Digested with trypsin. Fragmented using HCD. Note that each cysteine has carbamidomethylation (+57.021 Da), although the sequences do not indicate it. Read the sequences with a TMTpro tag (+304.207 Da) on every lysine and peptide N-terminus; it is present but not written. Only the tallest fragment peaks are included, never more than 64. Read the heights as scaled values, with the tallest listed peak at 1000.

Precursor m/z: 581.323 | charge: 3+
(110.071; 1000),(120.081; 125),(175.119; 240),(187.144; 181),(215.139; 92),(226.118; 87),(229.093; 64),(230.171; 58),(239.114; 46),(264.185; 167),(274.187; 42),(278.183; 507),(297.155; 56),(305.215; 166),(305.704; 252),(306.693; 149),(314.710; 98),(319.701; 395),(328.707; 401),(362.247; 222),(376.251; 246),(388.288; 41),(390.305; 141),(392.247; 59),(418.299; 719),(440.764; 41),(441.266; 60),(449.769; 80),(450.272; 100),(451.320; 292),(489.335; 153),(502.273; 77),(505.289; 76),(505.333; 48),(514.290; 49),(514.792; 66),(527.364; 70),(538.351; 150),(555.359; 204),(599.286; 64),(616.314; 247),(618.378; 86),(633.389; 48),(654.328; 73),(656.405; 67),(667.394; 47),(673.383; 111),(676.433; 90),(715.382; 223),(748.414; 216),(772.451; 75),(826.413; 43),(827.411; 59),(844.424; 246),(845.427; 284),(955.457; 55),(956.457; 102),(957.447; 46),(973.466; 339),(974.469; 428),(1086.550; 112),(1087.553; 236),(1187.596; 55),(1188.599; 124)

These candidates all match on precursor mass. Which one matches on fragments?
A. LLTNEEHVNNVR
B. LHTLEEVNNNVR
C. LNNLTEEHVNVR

Candidate B: LHTLEEVNNNVR. In terms of matched b and y ions, the counts are 4 for A, 16 for B and 3 for C.

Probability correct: 0.99
Assigned peaks: y1 = 175.12, y2 = 274.19, y4 = 502.27, y5 = 616.31, y6 = 715.38, y7 = 844.42, y8 = 973.47, y9 = 1086.55, y10 = 1187.60, b1 = 418.30, b2 = 555.36, b2(2+) = 278.18, b3 = 656.41, b3(2+) = 328.71, b5(2+) = 449.77, b6(2+) = 514.29, y5-17 = 599.29, y7-18 = 826.41, y7-17 = 827.41, y8-18 = 955.46, y11-17(2+) = 654.33, b3-18(2+) = 319.70, b5-18(2+) = 440.76, b6-18(2+) = 505.29, a1 = 390.31, a2 = 527.36, internal TL-28 = 187.14, internal TL = 215.14, internal NN = 229.09, internal HT = 239.11, immonium H = 110.07, tag ion = 305.22